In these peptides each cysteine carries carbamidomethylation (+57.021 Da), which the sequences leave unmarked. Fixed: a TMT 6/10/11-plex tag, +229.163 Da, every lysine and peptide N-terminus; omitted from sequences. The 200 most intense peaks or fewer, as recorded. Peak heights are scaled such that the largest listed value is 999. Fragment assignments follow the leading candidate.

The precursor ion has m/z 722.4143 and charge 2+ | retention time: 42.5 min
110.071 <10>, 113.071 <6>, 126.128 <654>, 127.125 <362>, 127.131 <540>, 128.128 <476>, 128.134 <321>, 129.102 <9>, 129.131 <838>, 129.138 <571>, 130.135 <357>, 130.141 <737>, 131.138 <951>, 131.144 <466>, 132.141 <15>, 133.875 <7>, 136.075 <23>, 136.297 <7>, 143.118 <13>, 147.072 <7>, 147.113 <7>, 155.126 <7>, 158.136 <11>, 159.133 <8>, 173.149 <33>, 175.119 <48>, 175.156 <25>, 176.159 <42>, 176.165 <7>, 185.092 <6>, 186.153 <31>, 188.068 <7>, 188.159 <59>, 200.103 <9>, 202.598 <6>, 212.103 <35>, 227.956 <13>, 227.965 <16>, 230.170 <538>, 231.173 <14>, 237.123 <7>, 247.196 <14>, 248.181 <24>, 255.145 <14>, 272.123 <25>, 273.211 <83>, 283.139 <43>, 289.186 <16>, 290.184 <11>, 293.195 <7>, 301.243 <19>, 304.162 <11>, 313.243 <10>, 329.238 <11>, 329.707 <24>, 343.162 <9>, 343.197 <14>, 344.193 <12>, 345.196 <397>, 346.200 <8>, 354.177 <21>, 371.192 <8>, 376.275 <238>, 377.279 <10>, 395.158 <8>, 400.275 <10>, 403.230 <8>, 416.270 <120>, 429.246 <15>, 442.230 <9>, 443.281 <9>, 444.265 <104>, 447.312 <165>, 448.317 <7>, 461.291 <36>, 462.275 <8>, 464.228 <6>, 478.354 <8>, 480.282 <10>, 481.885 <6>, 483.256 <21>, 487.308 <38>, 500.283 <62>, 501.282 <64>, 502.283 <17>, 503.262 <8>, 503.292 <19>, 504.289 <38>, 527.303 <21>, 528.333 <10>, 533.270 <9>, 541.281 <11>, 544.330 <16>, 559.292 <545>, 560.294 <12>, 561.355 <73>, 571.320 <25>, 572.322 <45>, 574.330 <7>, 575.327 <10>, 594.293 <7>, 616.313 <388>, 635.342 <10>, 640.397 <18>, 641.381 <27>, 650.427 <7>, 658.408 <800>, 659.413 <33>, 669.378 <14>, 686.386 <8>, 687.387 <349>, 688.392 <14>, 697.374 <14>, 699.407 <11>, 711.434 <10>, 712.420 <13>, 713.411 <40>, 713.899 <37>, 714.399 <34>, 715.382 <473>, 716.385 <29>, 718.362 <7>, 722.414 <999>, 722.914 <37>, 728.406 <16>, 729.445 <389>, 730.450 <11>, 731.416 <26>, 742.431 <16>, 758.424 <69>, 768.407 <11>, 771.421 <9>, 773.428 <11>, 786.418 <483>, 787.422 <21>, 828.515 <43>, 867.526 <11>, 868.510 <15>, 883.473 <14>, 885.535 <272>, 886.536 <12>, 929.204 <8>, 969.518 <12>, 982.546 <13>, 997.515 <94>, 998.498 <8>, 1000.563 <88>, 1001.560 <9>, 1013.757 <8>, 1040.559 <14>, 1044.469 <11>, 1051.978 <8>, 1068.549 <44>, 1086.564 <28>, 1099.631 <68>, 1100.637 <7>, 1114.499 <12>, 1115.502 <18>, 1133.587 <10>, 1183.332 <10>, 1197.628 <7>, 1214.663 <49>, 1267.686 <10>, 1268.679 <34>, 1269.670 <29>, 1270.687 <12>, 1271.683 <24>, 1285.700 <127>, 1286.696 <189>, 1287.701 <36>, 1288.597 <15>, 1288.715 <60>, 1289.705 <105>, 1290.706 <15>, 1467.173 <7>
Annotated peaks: 376.275 y1 +K, 447.312 y2 +A, 561.355 y3 +N, 658.408 y4 +P, 729.445 y5 +A, 828.515 y6 +V, 885.535 y7 +G, 1000.563 y8 +D, 1099.631 y9 +V, 345.196 b1 +D, 444.265 b2 +V, 559.292 b3 +D, 616.313 b4 +G, 715.382 b5 +V, 786.418 b6 +A, 883.473 b7 +P, 997.515 b8 +N, 1068.549 b9 +A, 544.330 y3-NH3, 640.397 y4-H2O, 641.381 y4-NH3, 712.420 y5-NH3, 868.510 y7-NH3, 982.546 y8-H2O, 541.281 b3-H2O, 697.374 b5-H2O, 768.407 b6-H2O, 416.270 a2, 687.387 a5, 758.424 a6, 969.518 a8, 1040.559 a9, 713.411 prec-H2O(2+), 713.899 prec-NH3(2+), 722.414 prec(2+), 212.103 internal PN, 272.123 internal VDG, 283.139 internal APN, 343.162 internal DGVA, 354.177 internal APNA, 371.192 internal VDGV, 230.170 cleaved tag, 126.128 reporter ion, 127.125 reporter ion, 127.131 reporter ion, 128.128 reporter ion, 128.134 reporter ion, 129.131 reporter ion, 129.138 reporter ion, 130.135 reporter ion, 130.141 reporter ion, 131.138 reporter ion, 131.144 reporter ion, 132.141 reporter ion 13C, 231.173 cleaved tag 13C, 346.200 b1 13C, 377.279 y1 13C, 448.317 y2 13C, 560.294 b3 13C, 659.413 y4 13C, 688.392 a5 13C, 714.399 prec-NH3(2+) 13C, 716.385 b5 13C, 722.914 prec(2+) 13C, 730.450 y5 13C, 787.422 b6 13C, 886.536 y7 13C, 1001.560 y8 13C, 1100.637 y9 13C
Hits:
  DVDGVAPNAK: very strong, 99%
Share of listed intensity explained: 86%
Bonds covered: 9 of 9
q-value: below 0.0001
Protein's organism: Drosophila melanogaster

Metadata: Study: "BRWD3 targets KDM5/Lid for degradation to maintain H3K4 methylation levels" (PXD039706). In terms of species, the sample is from Drosophila melanogaster. The sample: material: embryos; time: 18-24 h after egg laying; extract: anti-HA immunoprecipitation; mixed conditions: BRWD3-HA IP and Oregon-R control IP, 3 replicates each. Proteolysis: trypsin. The instrument was Orbitrap Fusion, and the fragmentation method was HCD.